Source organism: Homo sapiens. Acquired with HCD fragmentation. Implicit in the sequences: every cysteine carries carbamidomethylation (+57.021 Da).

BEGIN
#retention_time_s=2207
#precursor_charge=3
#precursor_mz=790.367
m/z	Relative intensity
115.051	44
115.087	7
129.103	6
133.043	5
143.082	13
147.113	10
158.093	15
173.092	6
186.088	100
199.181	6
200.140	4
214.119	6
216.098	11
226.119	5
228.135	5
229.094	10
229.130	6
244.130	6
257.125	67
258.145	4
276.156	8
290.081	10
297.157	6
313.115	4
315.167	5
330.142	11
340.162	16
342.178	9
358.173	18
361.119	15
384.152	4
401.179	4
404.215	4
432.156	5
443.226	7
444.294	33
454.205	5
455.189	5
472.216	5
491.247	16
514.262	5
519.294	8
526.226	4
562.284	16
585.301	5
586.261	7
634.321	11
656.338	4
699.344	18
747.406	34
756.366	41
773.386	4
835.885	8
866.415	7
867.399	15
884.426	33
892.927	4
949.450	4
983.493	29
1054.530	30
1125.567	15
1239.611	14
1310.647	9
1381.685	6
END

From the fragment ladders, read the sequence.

At charge 3+, a precursor m/z of 790.367 gives a neutral mass of 2368.079 Da.

We read the y series from the C-terminus, starting from water plus a proton (19.018):
y1 147.113: +128.095 = K
y2 276.156: +129.043 = E
y3 404.215: +128.059 = Q
y4 491.247: +87.032 = S
y5 562.284: +71.037 = A
y7 756.366: +194.082 = a gap (could be G + H, in either order)
y8 884.426: +128.060 = Q
y9 983.493: +99.067 = V
y10 1054.530: +71.037 = A
y11 1125.567: +71.037 = A
y12 1239.611: +114.044 = N
y13 1310.647: +71.036 = A
y14 1381.685: +71.038 = A
Difference between MH+ and the last y ion: 987.40 = an unresolved gap

b-ion series, N-terminus onward, starting at 1.007 (a proton):
b? 115.051: +114.044 = perhaps N, or G + G
b? 186.088: +71.037 = A
b? 257.125: +71.037 = A
b? 358.173: +101.048 = T
b? 472.216: +114.043 = N
b? 586.261: +114.045 = N
b? 699.344: +113.083 = L/I

Joining the ladders at b 699.344 and y 1381.685: 289.06 = a gap (could be C(+57.02) + E, in either order)

These singly charged ions give only part of the sequence: [114.044]AATNNL[289.06]AANAAVQ[194.082]ASQEK. Read L as L or I.

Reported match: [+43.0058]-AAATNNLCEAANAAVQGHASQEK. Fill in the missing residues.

[+43.0058]-A accounts for the 114.044 gap (calc. 114.043).
C[+57.0215]E accounts for the 289.06 gap (calc. 289.073).
GH accounts for the 194.082 gap (calc. 194.080).
Calculated mass 2368.083 Da; observed 2368.079 Da.

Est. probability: 0.99
Annotated peaks: b2 = 186.09; b3 = 257.13; b1 = 115.05; y7 = 756.37; y8 = 884.43; y10 = 1054.53; y9 = 983.49; b4 = 358.17; b7 = 699.34; y5 = 562.28; y4 = 491.25; b4-H2O = 340.16; y8-NH3 = 867.40; internal-CEA = 361.12; a2 = 158.09; y11 = 1125.57; y12 = 1239.61; internal-AA = 143.08; internal-TN = 216.10; internal-TNN = 330.14; internal-CE = 290.08; y1 = 147.11; internal-NN = 229.09; internal-NNL = 342.18; y13 = 1310.65; y16++ = 835.89; y2 = 276.16; internal-AA-CO = 115.09; b6 = 586.26; y8-H2O = 866.42; internal-TNNL = 443.23; internal-AT = 173.09; internal-AAT = 244.13; y1-H2O = 129.10; a3 = 229.13; y14 = 1381.69; b5-NH3 = 455.19; b5-H2O = 454.21; internal-NL = 228.14; internal-CEAA = 432.16; internal-AAT-H2O = 226.12; immonium C(cam) = 133.04; b5 = 472.22; internal-ATNN = 401.18; y3 = 404.22; y18++ = 949.45; internal-NL-CO = 200.14; y2-H2O = 258.15